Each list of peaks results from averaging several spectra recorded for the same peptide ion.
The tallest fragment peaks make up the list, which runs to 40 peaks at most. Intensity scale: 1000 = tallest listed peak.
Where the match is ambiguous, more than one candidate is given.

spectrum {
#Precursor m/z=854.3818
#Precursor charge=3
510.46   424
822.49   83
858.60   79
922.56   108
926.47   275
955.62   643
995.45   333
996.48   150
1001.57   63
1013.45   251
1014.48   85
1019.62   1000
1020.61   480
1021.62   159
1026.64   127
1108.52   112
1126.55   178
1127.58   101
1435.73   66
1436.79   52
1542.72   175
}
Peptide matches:
1) HEGDASEEASLTDEAPTSEVM(+15.99)LAR	high, 90%
Modified residues: oxidation on M21
Monoisotopic mass: 2560.1235 Da
Residues whose order the peaks leave open: H1-A5, S6-A9, T12-A15, T17-R24
Matched peaks: y8 at 922.56 | y9 at 1019.62 | y13 at 1435.73 | y19++ at 1026.64 | b9 at 926.47 | b10 at 1013.45 | b11 at 1126.55 | b15 at 1542.72 | y9-H2O at 1001.57 | b10-H2O at 995.45 | b11-H2O at 1108.52 | y9++ or b5 at 510.46 | b10-H2O 13C at 996.48 | b10 13C at 1014.48 | y9 13C at 1020.61 | b11 13C at 1127.58 | y13 13C at 1436.79

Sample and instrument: Sample organism: Zea mays. Dissociation method: HCD. Expect fragment mass errors of up to 0.5 m/z.